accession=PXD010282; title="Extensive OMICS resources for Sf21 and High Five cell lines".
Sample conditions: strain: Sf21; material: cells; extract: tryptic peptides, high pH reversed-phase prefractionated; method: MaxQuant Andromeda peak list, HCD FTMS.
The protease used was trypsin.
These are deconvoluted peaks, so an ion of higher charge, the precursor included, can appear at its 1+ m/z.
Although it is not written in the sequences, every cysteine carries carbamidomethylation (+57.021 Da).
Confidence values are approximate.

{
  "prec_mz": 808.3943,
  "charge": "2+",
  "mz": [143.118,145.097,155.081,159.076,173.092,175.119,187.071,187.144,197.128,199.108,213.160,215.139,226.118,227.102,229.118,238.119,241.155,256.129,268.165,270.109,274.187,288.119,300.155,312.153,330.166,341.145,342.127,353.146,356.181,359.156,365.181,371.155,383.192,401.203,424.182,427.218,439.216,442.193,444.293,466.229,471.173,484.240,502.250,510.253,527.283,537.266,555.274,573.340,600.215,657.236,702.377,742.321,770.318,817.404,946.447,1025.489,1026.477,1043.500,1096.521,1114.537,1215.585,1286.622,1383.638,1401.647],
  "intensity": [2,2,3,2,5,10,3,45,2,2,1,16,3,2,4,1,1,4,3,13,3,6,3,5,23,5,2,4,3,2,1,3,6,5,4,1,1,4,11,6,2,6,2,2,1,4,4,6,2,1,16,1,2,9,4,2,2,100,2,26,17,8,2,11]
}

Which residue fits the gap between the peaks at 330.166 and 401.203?
The spacing comes out at 71.037. That corresponds to alanine (A), residue mass 71.037.

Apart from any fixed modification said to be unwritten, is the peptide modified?
The answer is no.

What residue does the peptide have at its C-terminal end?
It is arginine (R).

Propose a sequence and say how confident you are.
#1 TLDATAPEDEEGIVR (very high)

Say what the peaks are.
int AT-CO at 145.097; int AT-H2O at 155.081; int DA-CO at 159.076; int AT at 173.092; y1+ at 175.119; int DA at 187.071; a2+ at 187.144; b2-H2O+ at 197.128; int PE-CO at 199.108; int IV at 213.160; b2+ at 215.139; int PE at 227.102; int LD at 229.118; int DAT-H2O at 270.109; y2+ at 274.187; int DAT at 288.119; int LDA at 300.155; b3-H2O+ at 312.153; b3+ at 330.166; int PED at 342.127; int DATA at 359.156; b4-H2O+ at 383.192; b4+ at 401.203; y4+ at 444.293; int PEDE at 471.173; b5-H2O+ at 484.240; b5+ at 502.250; b6-H2O+ at 555.274; y5+ at 573.340; int PEDEE at 600.215; int PEDEEG at 657.236; y6+ at 702.377; y7+ at 817.404; y8+ at 946.447; y9-H2O+ at 1025.489; y9-NH3+ at 1026.477; y9+ at 1043.500; y10-H2O+ at 1096.521; y10+ at 1114.537; y11+ at 1215.585; y12+ at 1286.622; y13-H2O+ at 1383.638; y13+ at 1401.647

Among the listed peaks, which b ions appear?
b2, b3, b4 and b5.